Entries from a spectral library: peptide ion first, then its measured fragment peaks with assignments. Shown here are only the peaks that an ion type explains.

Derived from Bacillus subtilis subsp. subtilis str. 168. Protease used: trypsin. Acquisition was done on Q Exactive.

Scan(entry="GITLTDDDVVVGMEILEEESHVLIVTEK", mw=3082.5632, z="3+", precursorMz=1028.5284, mz_values=np.array([272.161, 254.151, 143.118, 187.144, 171.113, 377.204, 2055.065, 476.272, 1956.005, 215.140, 2699.326, 367.235, 1283.682, 1525.817, 447.138, 702.438, 1412.740, 589.355, 147.113, 445.155, 1077.571, 316.187, 1025.602, 197.129, 1154.648, 2253.183, 129.102, 330.130, 276.155, 1638.918, 346.088, 318.113, 1767.928, 314.171, 258.145, 1299.636, 938.573, 199.144, 468.283, 431.198, 429.199, 217.082, 385.244, 801.515, 130.087, 486.290]), intensity_values=np.array([100.0, 82.2, 76.5, 54.8, 48.5, 44.4, 43.4, 34.7, 33.3, 32.3, 27.1, 25.5, 17.8, 17.7, 16.5, 16.5, 16.3, 14.3, 13.5, 13.1, 12.9, 11.9, 11.8, 10.7, 10.7, 9.5, 8.8, 8.7, 8.6, 7.7, 7.7, 7.3, 7.2, 7.1, 6.9, 6.6, 6.2, 5.9, 5.9, 5.7, 5.7, 5.6, 5.5, 5.5, 5.4, 5.4]), ion=["b3", "b3-H2O", "a2", "internal IT-CO", "b2", "y3", "y18", "y4", "y17", "internal IT", "y24", "b4-H2O", "y11", "y13", "internal TDDD", "y6", "y12", "y5", "y1", "internal DDDV", "y19++", "internal TLT", "y9", "internal IT-H2O", "y10", "y20", "y1-H2O", "internal DDV", "y2", "y14", "internal DDD", "internal GME", "y15", "internal DVV", "y2-H2O", "y23++", "y8", "internal VV", "b5-H2O", "internal GMEI", "internal DDVV", "internal TD", "b4", "y7", "y1-NH3", "b5"])
How sure: very strong